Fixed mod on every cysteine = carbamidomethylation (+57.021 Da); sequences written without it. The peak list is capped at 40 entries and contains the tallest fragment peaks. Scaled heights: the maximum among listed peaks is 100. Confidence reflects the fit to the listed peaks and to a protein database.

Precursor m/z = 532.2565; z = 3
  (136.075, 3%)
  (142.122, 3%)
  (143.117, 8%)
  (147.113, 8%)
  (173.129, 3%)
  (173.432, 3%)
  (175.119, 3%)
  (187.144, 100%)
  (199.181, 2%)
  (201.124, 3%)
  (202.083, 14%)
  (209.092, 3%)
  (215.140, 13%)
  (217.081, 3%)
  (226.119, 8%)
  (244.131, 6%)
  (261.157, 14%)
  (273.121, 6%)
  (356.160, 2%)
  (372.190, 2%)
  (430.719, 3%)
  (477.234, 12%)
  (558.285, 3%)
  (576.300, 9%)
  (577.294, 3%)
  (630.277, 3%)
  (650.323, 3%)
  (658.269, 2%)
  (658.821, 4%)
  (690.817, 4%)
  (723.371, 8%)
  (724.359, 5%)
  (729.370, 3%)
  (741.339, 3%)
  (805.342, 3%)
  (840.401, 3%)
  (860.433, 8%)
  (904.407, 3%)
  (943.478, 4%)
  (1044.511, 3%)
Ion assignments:
y1 +K: 147.113
y2 +N: 261.157
y4 +SE: 477.234
y5 +V: 576.300
y6 +F: 723.371
y7 +H: 860.433
y7(2+): 430.719
y12(2+): 690.817
b2 +TL: 215.140
y2-17: 244.131
y3-18: 372.190
y5-18: 558.285
y9-64: 1044.511
y12-64(2+): 658.821
a2: 187.144
LS-28 internal: 173.129
LS internal: 201.124
SN internal: 202.083
SE internal: 217.081
SNA internal: 273.121
Matches:
1. TLSNATM(ox)HFVSENK (0.99)
Modified residues: oxidation on M7 | Chemical formula: C67H107N19O24S | Calculated mass: 1593.7457 Da | Error: +1.2 ppm | Share of listed intensity explained: 76% | Observed mass: 1593.748 Da | Residues whose order the peaks leave open: T1-L2, S3-M7, S11-E12

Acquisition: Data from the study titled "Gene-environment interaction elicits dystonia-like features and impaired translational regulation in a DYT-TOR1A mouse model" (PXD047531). The sample under study is from Mus musculus. Proteins were digested with trypsin. Instrument and fragmentation method: Orbitrap Fusion, HCD.